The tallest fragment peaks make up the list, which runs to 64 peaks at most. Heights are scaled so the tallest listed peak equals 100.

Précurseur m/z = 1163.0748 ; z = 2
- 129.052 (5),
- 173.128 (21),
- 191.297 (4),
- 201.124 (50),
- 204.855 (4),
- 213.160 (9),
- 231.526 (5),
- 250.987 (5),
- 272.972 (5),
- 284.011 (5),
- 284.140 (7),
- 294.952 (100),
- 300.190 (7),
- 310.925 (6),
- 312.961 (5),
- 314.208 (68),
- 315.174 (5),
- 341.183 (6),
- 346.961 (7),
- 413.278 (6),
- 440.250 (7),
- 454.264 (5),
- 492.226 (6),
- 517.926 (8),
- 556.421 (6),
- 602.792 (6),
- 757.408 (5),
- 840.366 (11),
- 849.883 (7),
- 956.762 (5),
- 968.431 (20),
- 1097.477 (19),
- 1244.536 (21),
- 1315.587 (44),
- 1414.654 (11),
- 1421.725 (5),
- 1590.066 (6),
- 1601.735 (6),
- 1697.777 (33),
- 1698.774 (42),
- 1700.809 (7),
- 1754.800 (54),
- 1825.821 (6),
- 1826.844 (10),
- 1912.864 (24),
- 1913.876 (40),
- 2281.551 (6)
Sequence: SIIVSAGPWVAFEQSNFRGEM - 99%
Calculated monoisotopic mass: 2324.1260 Da
Explained intensity: 66%
Bonds covered: 13 of 20
Source protein: Beta-crystallin B1 (CRYBB1, P53674)
Measured neutral mass: 2324.135 Da
Termini: one end was not made by the enzyme
Fragment ions: 492.226 y_4; 840.366 y_7 +SNF; 968.431 y_8 +Q; 1097.477 y_9 +E; 1244.536 y_10 +F; 1315.587 y_11 +A; 1414.654 y_12 +V; 1697.777 y_14 +PW; 1754.800 y_15 +G; 1825.821 y_16 +A; 1912.864 y_17 +S; 201.124 b_2 +SI; 314.208 b_3 +I; 413.278 b_4 +V; 173.128 a_2; 213.160 internal IV; 284.140 internal PW; 300.190 internal IVS; 1698.774 y_14 13C; 1913.876 y_17 13C

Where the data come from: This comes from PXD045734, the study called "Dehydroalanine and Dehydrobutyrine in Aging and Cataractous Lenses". Species of origin: Homo sapiens. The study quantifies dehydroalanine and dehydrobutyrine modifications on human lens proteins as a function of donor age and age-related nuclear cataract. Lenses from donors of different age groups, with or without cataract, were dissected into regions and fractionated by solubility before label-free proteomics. Recorded for this sample: material: lens fiber cells; extract: urea-insoluble fraction; lens region: inner nucleus. The enzyme used for digestion was trypsin. These are HCD spectra acquired on Q Exactive.